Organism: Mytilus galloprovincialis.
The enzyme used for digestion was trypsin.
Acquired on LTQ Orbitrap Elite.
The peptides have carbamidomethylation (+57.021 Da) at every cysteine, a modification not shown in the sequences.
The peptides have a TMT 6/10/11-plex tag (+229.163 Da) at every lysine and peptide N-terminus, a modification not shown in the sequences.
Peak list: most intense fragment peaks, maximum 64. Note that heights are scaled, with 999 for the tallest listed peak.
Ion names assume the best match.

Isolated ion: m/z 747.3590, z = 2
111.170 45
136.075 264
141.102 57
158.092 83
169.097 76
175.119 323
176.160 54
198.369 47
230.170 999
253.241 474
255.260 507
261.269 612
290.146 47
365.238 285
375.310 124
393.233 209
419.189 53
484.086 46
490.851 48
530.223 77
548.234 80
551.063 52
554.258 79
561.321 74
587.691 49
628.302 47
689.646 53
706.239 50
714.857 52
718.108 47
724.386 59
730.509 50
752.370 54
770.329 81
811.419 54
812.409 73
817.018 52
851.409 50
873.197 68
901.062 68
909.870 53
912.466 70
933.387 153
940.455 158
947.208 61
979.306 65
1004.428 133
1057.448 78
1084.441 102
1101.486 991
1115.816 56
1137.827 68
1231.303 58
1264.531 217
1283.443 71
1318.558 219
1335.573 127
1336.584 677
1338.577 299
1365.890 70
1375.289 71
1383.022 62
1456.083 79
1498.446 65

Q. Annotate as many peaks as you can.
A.
y1 175.119
y2 290.146
y4 554.258
y6 770.329
y7 933.387
y8 1004.428
y9 1101.486
b1 393.233
b3 561.321
b4 724.386
b5 811.419
b6 940.455
y1-17 158.092
a1 365.238
a6 912.466
internal PAYS 419.189
internal PAYSE 548.234
Imm-Y 136.075
tag ion 230.170

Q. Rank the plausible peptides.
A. YPAYSEYTDR
ID confidence: very strong, 99%
Could also be: n/a

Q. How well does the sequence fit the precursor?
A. Calc. m/z 747.3591, error -0.2 ppm.

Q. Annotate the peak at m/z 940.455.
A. The ion b6 gives the peak at m/z 940.455; it corresponds to the first 6 residues (YPAYSE), charge 1+.

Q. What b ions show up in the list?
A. b1, b3, b4, b5 and b6.

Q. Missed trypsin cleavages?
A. No.